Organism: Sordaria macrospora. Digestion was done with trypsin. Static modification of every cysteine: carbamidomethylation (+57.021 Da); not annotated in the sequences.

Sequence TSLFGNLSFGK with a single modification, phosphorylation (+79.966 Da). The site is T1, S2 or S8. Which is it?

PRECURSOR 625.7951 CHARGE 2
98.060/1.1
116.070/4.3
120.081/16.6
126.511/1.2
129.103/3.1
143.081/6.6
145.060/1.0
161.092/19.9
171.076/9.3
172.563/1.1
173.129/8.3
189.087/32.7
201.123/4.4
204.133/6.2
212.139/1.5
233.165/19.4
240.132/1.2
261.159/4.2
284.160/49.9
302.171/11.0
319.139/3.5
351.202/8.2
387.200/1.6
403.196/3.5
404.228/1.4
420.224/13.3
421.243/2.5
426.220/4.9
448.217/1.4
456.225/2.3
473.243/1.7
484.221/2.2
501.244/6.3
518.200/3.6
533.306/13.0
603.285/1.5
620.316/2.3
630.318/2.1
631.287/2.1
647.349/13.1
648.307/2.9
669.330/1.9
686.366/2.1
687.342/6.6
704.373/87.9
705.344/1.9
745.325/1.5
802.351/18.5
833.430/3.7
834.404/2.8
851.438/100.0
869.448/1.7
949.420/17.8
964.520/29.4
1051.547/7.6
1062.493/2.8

Localization to S8 is in line with b2 at 189.087, y7 at 802.351 and y8 at 949.420; localization to S2 is not. Ion(s) b2 at 189.087, y7 at 802.351 and y8 at 949.420: match for S8, no match for T1. The modification lies on S8, hence TSLFGNLS[+79.9663]FGK.

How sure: 99%
Peaks accounted for:
204.133 → y2
351.202 → y3
518.200 → y4
631.287 → y5
745.325 → y6
802.351 → y7
949.420 → y8
1062.493 → y9
189.087 → b2
302.171 → b3
620.316 → b6
129.103 → y1-H2O
420.224 → y4-H3PO4
533.306 → y5-H3PO4
647.349 → y6-H3PO4
704.373 → y7-H3PO4
851.438 → y8-H3PO4
426.220 → y8-H3PO4^2
964.520 → y9-H3PO4
1051.547 → y10-H3PO4
171.076 → b2-H2O
284.160 → b3-H2O
603.285 → b6-NH3
161.092 → a2
173.129 → int SL-CO
201.123 → int SL
233.165 → int LF-CO
261.159 → int LF
319.139 → int FGN
120.081 → immonium F